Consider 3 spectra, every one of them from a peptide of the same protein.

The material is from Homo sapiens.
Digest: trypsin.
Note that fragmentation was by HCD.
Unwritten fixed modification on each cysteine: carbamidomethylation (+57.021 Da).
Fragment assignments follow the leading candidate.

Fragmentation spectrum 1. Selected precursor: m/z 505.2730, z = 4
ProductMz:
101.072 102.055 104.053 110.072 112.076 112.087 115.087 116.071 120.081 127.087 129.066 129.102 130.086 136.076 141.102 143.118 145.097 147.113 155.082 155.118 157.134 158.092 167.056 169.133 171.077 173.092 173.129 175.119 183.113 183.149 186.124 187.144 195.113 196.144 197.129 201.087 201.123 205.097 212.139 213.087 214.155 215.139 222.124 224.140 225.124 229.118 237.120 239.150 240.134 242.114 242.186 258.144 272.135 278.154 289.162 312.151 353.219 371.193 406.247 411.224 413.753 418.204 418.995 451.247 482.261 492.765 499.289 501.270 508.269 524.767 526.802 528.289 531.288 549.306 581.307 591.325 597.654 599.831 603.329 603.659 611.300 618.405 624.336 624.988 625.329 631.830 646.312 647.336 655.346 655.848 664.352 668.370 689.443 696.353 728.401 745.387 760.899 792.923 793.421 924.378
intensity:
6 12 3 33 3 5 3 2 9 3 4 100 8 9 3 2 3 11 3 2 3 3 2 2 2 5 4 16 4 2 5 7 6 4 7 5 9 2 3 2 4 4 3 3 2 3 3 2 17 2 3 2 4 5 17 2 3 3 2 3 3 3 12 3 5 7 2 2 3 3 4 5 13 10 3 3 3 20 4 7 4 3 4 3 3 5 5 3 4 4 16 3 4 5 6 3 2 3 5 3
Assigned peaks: 101.072 immonium Q; 102.055 immonium E; 104.053 immonium M; 112.087 immonium R-NH3; 120.081 b(2)-H2O^2; 158.092 y(1)-NH3; 175.119 y(1); 239.150 b(2)-H2O; 240.134 b(2)-NH3; 272.135 y(2)-NH3; 289.162 y(2); 353.219 b(3)-NH3; 371.193 internal QLE; 418.204 y(3); 451.247 y(7)^2; 482.261 b(4)-NH3; 492.765 y(8)-CH4SO^2; 499.289 b(4); 524.767 y(8)^2; 531.288 y(4); 549.306 y(9)-CH4SO^2; 581.307 y(9)^2; 599.831 y(10)-CH4SO^2; 631.830 y(10)^2; 646.312 y(5); 664.352 y(11)-CH4SO^2; 696.353 y(11)^2; 745.387 y(6)
Interpretation: KQLEKETLM(ox)RVDLENR 0.99

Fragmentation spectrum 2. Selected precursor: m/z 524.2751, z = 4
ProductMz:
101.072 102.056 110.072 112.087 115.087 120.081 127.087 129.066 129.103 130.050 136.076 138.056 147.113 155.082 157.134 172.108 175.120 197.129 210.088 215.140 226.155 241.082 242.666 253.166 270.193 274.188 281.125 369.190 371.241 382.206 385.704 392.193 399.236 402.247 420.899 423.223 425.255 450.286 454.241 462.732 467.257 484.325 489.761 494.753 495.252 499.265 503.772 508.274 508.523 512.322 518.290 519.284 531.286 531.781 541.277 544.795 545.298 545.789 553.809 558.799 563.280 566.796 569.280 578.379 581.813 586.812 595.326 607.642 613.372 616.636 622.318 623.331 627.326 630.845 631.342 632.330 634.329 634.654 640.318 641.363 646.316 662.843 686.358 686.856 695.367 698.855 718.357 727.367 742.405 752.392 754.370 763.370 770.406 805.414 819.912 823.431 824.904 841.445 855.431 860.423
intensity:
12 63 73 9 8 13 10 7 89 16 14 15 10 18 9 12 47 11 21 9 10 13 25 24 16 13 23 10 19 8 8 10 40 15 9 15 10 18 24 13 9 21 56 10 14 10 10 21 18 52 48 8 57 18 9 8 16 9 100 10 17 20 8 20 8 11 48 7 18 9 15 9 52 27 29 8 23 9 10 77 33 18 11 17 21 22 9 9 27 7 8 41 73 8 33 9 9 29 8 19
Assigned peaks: 102.056 immonium E; 112.087 immonium R-NH3; 120.081 immonium F; 127.087 b(2)-NH3^2; 129.103 y(1)-H2O; 147.113 y(1); 253.166 b(2)-NH3; 270.193 b(2); 371.241 a(3); 382.206 b(3)-NH3; 385.704 b(6)^2; 399.236 b(3); 425.255 y(6)^2; 450.286 y(3); 484.325 a(4); 508.274 prec-CH4SO^4; 508.523 prec-CH4SO^4+i; 512.322 b(4); 518.290 y(8)^2; 545.298 y(9)-NH3^2; 553.809 y(9)^2; 578.379 y(4); 595.326 y(10)-CH4SO^2; 613.372 a(5); 627.326 y(10)^2; 630.845 y(11)-CH4SO^2; 631.342 y(11)-CH4SO^2+i; 641.363 b(5); 662.843 y(11)^2; 695.367 y(12)-CH4SO^2; 718.357 y(12)-H2O^2; 727.367 y(12)^2; 752.392 b(6)-H2O; 770.406 b(6); 823.431 b(7)-H2O; 841.445 b(7)
Interpretation: IRELEEAM(ox)AGERDKFRK 0.99

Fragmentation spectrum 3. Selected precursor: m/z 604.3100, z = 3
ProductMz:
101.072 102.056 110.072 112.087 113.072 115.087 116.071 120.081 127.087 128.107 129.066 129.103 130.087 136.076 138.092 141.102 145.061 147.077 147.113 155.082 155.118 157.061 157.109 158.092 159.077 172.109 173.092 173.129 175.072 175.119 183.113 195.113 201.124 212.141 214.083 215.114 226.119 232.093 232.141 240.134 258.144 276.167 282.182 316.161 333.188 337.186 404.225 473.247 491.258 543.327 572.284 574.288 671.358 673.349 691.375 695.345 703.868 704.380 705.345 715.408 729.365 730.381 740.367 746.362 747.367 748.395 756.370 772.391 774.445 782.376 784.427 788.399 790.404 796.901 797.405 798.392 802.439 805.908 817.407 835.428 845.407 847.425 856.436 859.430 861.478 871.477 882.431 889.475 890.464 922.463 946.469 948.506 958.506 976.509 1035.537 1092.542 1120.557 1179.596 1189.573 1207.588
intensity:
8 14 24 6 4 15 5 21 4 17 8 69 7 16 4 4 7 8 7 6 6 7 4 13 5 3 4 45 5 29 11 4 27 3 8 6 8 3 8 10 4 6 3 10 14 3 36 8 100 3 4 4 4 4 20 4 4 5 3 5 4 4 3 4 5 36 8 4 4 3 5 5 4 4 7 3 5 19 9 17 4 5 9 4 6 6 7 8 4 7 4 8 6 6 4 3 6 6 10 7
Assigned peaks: 112.087 immonium R-NH3; 145.061 internal SG; 147.077 internal SS-CO; 155.082 internal AT-H2O; 157.061 internal SS-H2O; 157.109 y(1)-H2O; 158.092 y(1)-NH3; 159.077 internal SA; 173.092 internal AT; 173.129 a(2); 175.072 internal SS; 175.119 y(1); 183.113 b(2)-H2O; 201.124 b(2); 214.083 internal SSG-H2O; 215.114 y(2)-NH3; 232.093 internal SSG; 232.141 y(2); 240.134 internal GSL-H2O; 258.144 internal GSL; 282.182 b(3)-H2O; 316.161 y(3)-NH3; 333.188 y(3); 337.186 y(7)-H2O^2; 404.225 y(4); 473.247 y(5)-H2O; 491.258 y(5); 543.327 b(5); 691.375 y(7); 715.408 b(7); 730.381 y(8)-H2O; 747.367 y(16)-H2O^2; 748.395 y(8); 756.370 y(16)^2; 774.445 a(8); 784.427 b(8)-H2O; 790.404 b(17)^2; 796.901 y(17)-H2O^2; 802.439 b(8); 805.908 y(17)^2; 835.428 y(9); 847.425 y(18)-H2O^2; 856.436 y(18)^2; 861.478 a(9); 889.475 b(9); 922.463 y(10); 948.506 a(10); 976.509 b(10); 1120.557 b(12); 1179.596 a(13); 1189.573 b(13)-H2O; 1207.588 b(13)
Interpretation: VTVSRATSSSSGSLSATGR 0.90

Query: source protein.
Lamin-B2 (LMNB2, Q03252).

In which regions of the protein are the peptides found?
KQLEKETLMRVDLENR (196-211), IRELEEAMAGERDKFRK (335-351), VTVSRATSSSSGSLSATGR (412-430).

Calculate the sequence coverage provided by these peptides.
8%, that is 52 of 620 residues.